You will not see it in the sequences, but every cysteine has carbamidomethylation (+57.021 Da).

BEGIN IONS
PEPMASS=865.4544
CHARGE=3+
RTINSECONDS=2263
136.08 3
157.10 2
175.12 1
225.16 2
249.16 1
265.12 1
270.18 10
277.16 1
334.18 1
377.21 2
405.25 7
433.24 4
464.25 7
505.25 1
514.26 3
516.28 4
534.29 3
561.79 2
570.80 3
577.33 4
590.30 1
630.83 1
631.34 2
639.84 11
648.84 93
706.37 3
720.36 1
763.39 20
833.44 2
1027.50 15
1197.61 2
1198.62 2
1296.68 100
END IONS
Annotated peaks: imm Y at 136.08, int VG at 157.10, y1 at 175.12, int LY-CO at 249.16, int YT at 265.12, int VGL at 270.18, int LY at 277.16, int GLY at 334.18, y3 at 377.21, int VGLY at 433.24, y4 at 464.25, y9-H2O 2+ at 505.25, y9 2+ at 514.26, y10-H2O 2+ at 561.79, y10 2+ at 570.80, y5 at 577.33, y11-H2O 2+ at 590.30, y12-H2O 2+ at 639.84, y12 2+ at 648.84, y6 at 706.37, y7 at 763.39, y9 at 1027.50, y11 at 1197.61, y11 13C at 1198.62, y12 at 1296.68
Best match: (carb)-QSAAVGARIPFRVGLYTGEISTTR as its M+1 isotope
Conf.: tentative, 50%
Also possible: (carb)-Q(deam)SAAVGARIPFRVGLYTGEISTTR [tentative, 40%]
A deamidated peptide is hard to tell from a heavier isotope of the unmodified one.
Observed mass: 2593.341 Da (M+1 peak)

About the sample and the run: The sample under study is from Homo sapiens. Note that fragmentation was by HCD.